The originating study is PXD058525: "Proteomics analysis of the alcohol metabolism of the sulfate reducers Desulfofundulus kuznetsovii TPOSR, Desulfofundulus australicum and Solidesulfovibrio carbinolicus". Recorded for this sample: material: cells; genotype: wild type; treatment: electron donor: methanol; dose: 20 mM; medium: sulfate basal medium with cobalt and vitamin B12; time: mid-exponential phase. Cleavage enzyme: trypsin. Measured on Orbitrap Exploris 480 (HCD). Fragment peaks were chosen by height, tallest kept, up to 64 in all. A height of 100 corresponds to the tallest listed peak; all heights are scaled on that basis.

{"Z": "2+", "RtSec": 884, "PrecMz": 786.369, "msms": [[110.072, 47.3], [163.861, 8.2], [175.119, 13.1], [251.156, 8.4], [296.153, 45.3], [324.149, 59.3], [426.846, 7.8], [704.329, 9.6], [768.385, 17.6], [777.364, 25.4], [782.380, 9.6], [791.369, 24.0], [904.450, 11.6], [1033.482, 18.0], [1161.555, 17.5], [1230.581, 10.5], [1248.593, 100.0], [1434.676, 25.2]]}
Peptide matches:
- HWSQELSSGEQQR: confident, 99%
Modifications: none | Chemical formula: C65H98N22O24 | Bonds covered: 8 of 12 | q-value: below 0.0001 | Protein match: ABC transporter ATP-binding protein (C3Y92_14590, A0A4P6HNY4) | Protein positions: 483-495 | Neutral mass: 1570.723 Da | Order not fixed by the main ion series: S8-Q12
Peak assignments: {"H immonium": 110.072, "y1+": 175.119, "a2+": 296.153, "b2+": 324.149, "y6+": 704.329, "precursor-H2O++": 777.364, "y7+": 791.369, "y8+": 904.450, "y9+": 1033.482, "y10+": 1161.555, "y11-H2O+": 1230.581, "y11+": 1248.593, "y12+": 1434.676}